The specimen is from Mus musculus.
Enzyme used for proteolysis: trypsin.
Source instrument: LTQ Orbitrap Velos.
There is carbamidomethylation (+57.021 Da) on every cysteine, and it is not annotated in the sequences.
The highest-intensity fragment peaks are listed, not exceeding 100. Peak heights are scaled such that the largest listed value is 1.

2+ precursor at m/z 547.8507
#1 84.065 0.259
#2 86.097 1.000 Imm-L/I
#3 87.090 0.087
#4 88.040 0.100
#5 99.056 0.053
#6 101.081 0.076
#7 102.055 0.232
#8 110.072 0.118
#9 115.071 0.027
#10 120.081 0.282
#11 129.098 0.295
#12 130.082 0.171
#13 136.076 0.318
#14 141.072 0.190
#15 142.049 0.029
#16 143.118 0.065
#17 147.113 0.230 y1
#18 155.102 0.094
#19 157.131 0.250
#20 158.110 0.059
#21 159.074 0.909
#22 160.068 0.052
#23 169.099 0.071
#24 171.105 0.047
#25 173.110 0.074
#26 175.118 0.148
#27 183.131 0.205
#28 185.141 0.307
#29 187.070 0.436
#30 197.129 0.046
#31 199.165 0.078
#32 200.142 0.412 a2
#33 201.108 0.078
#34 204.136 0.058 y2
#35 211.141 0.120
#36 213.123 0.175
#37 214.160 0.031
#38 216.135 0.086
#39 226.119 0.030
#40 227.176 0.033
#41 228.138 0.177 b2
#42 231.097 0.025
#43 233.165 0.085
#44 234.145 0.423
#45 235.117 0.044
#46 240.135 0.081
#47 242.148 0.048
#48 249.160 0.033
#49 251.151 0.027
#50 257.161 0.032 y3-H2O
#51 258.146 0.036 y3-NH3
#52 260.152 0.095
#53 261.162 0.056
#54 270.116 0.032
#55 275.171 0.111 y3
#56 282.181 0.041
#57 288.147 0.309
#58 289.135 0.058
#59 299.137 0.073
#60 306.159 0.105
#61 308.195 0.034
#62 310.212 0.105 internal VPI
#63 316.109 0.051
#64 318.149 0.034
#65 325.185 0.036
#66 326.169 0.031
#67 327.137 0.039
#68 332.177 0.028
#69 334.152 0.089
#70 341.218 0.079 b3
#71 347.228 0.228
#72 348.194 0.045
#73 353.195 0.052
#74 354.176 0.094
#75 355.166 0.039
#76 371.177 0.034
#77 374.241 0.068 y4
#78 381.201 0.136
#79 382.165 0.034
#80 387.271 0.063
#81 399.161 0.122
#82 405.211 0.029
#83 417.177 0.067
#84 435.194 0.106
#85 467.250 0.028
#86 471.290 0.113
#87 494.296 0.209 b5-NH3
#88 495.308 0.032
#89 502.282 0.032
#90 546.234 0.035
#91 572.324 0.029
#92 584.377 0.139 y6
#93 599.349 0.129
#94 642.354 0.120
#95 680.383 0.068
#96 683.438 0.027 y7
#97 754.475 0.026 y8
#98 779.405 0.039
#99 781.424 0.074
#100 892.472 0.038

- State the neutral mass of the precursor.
  1093.687 Da. Working: subtract the proton mass 1.00728 from the m/z, then multiply by 2.

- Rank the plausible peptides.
  NLLAVPIVAGK (99%)

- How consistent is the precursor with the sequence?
  Theory gives m/z 547.8502; the error is then +0.8 ppm.